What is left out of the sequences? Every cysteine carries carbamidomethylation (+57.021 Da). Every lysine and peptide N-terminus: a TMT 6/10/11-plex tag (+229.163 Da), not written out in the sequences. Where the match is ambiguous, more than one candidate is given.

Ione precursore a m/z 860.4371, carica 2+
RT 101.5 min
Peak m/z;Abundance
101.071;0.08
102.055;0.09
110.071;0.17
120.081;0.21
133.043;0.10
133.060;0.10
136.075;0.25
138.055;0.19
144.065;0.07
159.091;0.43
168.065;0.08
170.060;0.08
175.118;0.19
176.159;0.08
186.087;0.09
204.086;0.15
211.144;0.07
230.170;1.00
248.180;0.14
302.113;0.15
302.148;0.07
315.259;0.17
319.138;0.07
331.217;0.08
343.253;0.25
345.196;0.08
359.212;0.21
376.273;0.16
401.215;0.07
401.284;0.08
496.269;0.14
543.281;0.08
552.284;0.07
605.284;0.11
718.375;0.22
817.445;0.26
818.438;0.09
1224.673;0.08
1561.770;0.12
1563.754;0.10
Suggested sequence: TCNLVANTLGQWN
Probability correct: 99%
Could also be: none found
Formula: C71[13C]4H119N20[15N]O23S
Matched intensity: 42%
Bonds covered: 6 of 12
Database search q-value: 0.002
Source protein: Polymeric immunoglobulin receptor (PIGR, A0A9L0T780)
Position in protein: 379-391
Observed mass: 1718.860 Da
Termini: one end was not made by the enzyme
Stretches of unproven order: C2-N3, A6-Q11
Peak labels:
- 101.071: immonium Q
- 133.043: immonium C(cam)
- 133.060: y1
- 159.091: immonium W
- 230.170: cleaved tag
- 302.113: y2-NH3
- 319.138: y2
- 331.217: b1
- 605.284: b3
- 718.375: b4
- 817.445: b5

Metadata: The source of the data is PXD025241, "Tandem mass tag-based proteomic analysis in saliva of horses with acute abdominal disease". The sample was taken from Equus caballus. Recorded for this sample: material: saliva; mixed conditions: acute abdominal disease and healthy horses with pooled internal standard. Peptides were generated by digestion with trypsin. Instrument for these spectra: Q Exactive Plus.